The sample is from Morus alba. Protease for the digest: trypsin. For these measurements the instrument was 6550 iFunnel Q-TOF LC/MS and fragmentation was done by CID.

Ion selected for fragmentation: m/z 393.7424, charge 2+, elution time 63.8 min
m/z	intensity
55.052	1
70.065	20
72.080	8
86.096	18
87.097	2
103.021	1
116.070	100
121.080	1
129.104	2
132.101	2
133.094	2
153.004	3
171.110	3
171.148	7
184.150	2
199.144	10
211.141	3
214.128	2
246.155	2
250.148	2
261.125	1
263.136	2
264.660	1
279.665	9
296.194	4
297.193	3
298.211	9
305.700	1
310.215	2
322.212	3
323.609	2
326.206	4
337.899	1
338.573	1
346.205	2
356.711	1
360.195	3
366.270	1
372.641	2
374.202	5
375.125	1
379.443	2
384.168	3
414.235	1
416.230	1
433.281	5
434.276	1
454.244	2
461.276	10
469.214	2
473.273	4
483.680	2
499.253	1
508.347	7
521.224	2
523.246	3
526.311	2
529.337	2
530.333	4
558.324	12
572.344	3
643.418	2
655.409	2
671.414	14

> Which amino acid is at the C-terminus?
Proline (P)

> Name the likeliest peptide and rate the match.
VVVYPIP, 85%

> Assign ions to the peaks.
y1+ at 116.070 | imm P at 70.065 | imm L/I at 86.096 | b6+ at 671.414 | b5+ at 558.324 | b4+ at 461.276 | b2+ at 199.144 | b3+ at 298.211 | imm V at 72.080 | a2+ at 171.148 | a4+ at 433.281 | int(VYPI) at 473.273 | y3+ at 326.206 | a5+ at 530.333 | a6+ at 643.418 | int(VY) at 263.136